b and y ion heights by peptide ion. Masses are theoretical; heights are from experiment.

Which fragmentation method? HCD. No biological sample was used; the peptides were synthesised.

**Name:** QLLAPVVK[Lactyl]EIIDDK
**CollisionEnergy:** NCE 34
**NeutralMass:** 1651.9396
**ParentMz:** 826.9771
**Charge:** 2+
m/z	I(rel)	annotation
147.113	13	y1
242.150	46	b2
262.140	15	y2
355.234	51	b3
377.167	13	y3
426.271	9	b4
490.251	10	y4
603.335	15	y5
614.345	12	y10²⁺
649.864	4	y11²⁺
732.377	16	y6
932.494	23	y7
1031.562	26	y8
1130.630	7	y9
1227.683	100	y10
1298.720	27	y11
1411.804	21	y12

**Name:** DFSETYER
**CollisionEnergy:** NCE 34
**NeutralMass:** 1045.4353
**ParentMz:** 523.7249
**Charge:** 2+
m/z	I(rel)	annotation
175.119	26	y1
263.103	16	b2
304.162	6	y2
350.135	2	b3
467.225	9	y3
568.273	35	y4
697.315	21	y5
784.347	100	y6

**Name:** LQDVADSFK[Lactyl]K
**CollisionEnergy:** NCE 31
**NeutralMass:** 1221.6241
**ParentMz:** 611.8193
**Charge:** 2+
m/z	I(rel)	annotation
147.113	57	y1
242.150	52	b2
347.229	58	y2
357.177	43	b3
384.200	17	y6²⁺
494.297	3	y3
581.329	21	y4
696.356	61	y5
767.393	35	y6
866.462	79	y7
981.489	100	y8

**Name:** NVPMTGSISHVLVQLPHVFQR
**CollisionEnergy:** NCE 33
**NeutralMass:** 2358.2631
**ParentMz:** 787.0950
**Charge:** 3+
m/z	I(rel)	annotation
175.119	21	y1
214.119	24	b2
303.178	5	y2
311.171	6	b3
343.690	7	y5²⁺
392.217	25	y6²⁺
450.246	11	y3
549.314	12	y4
686.373	11	y5
780.444	10	y13²⁺
783.426	100	y6
896.510	23	y7
909.013	11	y16²⁺
959.536	25	y17²⁺
1024.569	38	y8
1025.057	12	y18²⁺
1073.583	37	y19²⁺
1123.637	30	y9
1236.721	47	y10
1335.790	18	y11
1472.849	8	y12
1559.880	8	y13

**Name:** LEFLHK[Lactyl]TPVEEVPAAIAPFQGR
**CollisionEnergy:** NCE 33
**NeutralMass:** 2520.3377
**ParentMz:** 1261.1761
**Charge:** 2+
m/z	I(rel)	annotation
175.119	6	y1
232.140	4	y2
243.134	19	b2
360.199	2	y3
390.202	23	b3
503.286	5	b4
507.267	1	y4
604.320	28	y5
640.345	30	b5
675.357	20	y6
788.441	6	y7
840.461	43	b6
841.449	17	y16²⁺
859.478	5	y8
930.516	3	y9
941.507	33	y17²⁺
941.509	33	b7
1010.037	5	y18²⁺
1027.568	52	y10
1038.562	2	b8
1126.637	15	y11
1137.630	3	b9
1140.113	1	y20²⁺
1255.679	13	y12
1266.673	2	b10
1384.722	11	y13
1395.715	6	b11
1483.790	4	y14
1494.784	7	b12
1580.843	100	y15
1662.874	1	b14
1681.891	41	y16
1733.911	1	b15
1846.995	1	b16
1882.007	15	y17
1918.032	3	b17

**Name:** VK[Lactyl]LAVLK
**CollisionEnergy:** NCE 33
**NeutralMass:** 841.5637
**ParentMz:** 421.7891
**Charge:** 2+
m/z	I(rel)	annotation
147.113	100	y1
260.197	81	y2
272.197	5	y5²⁺
300.192	60	b2
359.265	28	y3
372.255	6	y6²⁺
413.276	33	b3
430.302	39	y4
484.313	57	b4
543.386	81	y5
583.381	6	b5
743.503	61	y6

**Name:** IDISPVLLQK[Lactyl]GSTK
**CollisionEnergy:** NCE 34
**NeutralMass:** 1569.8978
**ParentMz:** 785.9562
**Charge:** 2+
m/z	I(rel)	annotation
147.113	8	y1
229.118	42	b2
248.160	5	y2
335.193	6	y3
342.202	13	b3
392.214	15	y4
429.234	12	b4
526.287	2	b5
571.843	18	y10²⁺
592.330	31	y5
615.359	3	y11²⁺
625.356	6	b6
720.389	24	y6
738.440	2	b7
833.473	41	y7
946.557	53	y8
1045.625	14	y9
1142.678	100	y10
1229.710	42	y11
1342.794	4	y12
1457.821	4	y13

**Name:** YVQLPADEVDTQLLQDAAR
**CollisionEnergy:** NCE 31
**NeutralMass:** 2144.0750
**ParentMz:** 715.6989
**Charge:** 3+
m/z	I(rel)	annotation
175.119	24	y1
246.156	17	y2
263.139	30	b2
280.643	4	y5²⁺
317.193	42	y3
337.185	3	y6²⁺
391.198	95	b3
432.220	39	y4
457.756	1	y8²⁺
504.282	30	b4
560.279	84	y5
601.334	6	b5
615.328	2	y11²⁺
672.372	4	b6
673.363	100	y6
679.849	1	y12²⁺
737.363	1	y13²⁺
786.447	73	y7
821.408	10	y15²⁺
877.950	1	y16²⁺
914.505	26	y8
916.441	18	b8
991.513	1	y18²⁺
1015.553	27	y9
1130.580	30	y10
1229.648	7	y11
1231.584	2	b11
1358.691	2	y12
1359.643	5	b12
1472.727	1	b13
1473.718	4	y13
1544.755	1	y14
1641.808	1	y15